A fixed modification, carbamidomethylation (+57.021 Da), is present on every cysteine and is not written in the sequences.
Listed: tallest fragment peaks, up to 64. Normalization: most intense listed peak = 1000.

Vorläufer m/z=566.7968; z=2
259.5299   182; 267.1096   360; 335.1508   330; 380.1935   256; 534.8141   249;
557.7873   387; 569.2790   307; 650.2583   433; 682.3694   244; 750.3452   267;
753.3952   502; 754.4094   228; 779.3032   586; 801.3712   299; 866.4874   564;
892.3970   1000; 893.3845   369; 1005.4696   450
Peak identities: y(8) at 866.49; y(7) at 753.40; prec-H2O++ at 557.79; b(2) at 267.11; y(5) at 569.28; b(3) at 380.19; y(6) at 682.37
Putative IDs:
1. EHIAIHEAGR (prob. 90%)
Mods: none; Calculated monoisotopic mass: 1131.5785 Da; Error: +0.5 ppm; Explained intensity: 37%; Cleavages seen: 4 of 9; Source protein: Small ribosomal subunit protein uS2 (rpsB, Q1D1H9); Location: 172-181; Residues whose order the peaks leave open: E1-H2, H6-R10

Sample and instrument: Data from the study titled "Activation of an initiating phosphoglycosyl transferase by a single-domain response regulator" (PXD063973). Species of origin: Myxococcus xanthus DK 1622. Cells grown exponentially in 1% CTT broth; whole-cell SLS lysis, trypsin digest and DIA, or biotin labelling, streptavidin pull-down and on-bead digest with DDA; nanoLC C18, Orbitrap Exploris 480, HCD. Conditions of this sample: strain: DK1622 background; material: cells. The digest was prepared with trypsin. Fragmentation by HCD; spectra measured on Orbitrap Exploris 480.